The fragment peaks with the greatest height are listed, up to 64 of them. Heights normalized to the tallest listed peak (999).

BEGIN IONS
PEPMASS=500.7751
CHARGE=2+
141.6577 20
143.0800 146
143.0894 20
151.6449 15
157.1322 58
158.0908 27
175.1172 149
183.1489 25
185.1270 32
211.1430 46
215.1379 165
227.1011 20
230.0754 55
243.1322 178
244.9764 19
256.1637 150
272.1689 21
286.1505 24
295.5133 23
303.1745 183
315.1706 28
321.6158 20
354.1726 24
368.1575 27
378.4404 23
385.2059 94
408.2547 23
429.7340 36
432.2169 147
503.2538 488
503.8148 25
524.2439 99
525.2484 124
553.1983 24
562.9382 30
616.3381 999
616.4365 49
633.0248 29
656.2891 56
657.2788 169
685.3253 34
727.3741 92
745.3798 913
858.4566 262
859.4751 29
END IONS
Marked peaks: y1 +R 175.1172, y5 616.3381, y6 +E 745.3798, y7 +L 858.4566, y7 2+ 429.7340, b2 +AA 143.0800, b3 +L 256.1637, b4 +E 385.2059, y1-NH3 158.0908, y6-H2O 727.3741, int. AL-CO 157.1322, int. AL 185.1270, int. LE-CO 215.1379, int. EP 227.1011, int. LE 243.1322
Peptide: AALEPKESR [0.95]
PTMs: none | Monoisotopic mass: 999.5349 Da | Precursor mass error: +0.7 ppm | Intensity explained: 64% | Bond coverage: 4 of 8 | Source protein: Condensin-2 complex subunit H2 (NCAPH2, Q6IBW4) | Position in protein: 275-283 | Taxon: Homo sapiens | Order not shown by the fragments: P5-S8

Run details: Sample source (organism): Homo sapiens. Sample details: strain: HCT116; material: cells; treatment: doxorubicin and biotin; dose: doxorubicin 1 µM; biotin 50 µM; time: 24 h; medium: McCoy's 5A with dialyzed FBS; extract: streptavidin enrichment of biotinylated proteins. Digestion protease: trypsin. For these measurements the instrument was Q Exactive. Peaks come from MaxQuant's processed lists, in which most multiply charged fragments are given as 1+.